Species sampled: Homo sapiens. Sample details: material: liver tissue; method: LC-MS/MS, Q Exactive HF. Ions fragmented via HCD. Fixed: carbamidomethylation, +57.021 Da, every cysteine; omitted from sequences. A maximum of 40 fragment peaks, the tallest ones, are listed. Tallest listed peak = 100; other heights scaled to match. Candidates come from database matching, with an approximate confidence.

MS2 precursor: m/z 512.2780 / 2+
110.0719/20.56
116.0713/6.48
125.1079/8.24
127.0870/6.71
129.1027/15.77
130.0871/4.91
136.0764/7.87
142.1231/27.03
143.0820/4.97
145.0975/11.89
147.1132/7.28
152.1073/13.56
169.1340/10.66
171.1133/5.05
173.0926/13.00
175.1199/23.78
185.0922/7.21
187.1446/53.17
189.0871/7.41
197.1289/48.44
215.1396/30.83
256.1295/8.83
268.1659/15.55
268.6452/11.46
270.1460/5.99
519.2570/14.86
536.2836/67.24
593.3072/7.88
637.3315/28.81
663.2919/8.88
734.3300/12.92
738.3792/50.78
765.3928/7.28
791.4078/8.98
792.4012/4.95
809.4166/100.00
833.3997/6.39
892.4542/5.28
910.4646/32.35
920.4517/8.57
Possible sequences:
#1 LTATTPYTR 0.99
Modifications: none
Calculated monoisotopic mass: 1022.5397 Da
Precursor mass error: +1.7 ppm
Bonds covered: 6 of 8
Source protein: D-beta-hydroxybutyrate dehydrogenase, mitochondrial (BDH1, Q02338)
Protein positions: 306-314
Taxon: Homo sapiens
Precursor neutral mass: 1022.541 Da
Order taken from the database: P6-T8
Ion assignments:
mz,ion
136.0764,immonium Y
145.0975,int. TA-CO
173.0926,int. TA
175.1199,y1
187.1446,a2
197.1289,b2-H2O
215.1396,b2
268.1659,b3-H2O
268.6452,y4²⁺
519.2570,y4-NH3
536.2836,y4
637.3315,y5
738.3792,y6
791.4078,y7-H2O
809.4166,y7
892.4542,y8-H2O
910.4646,y8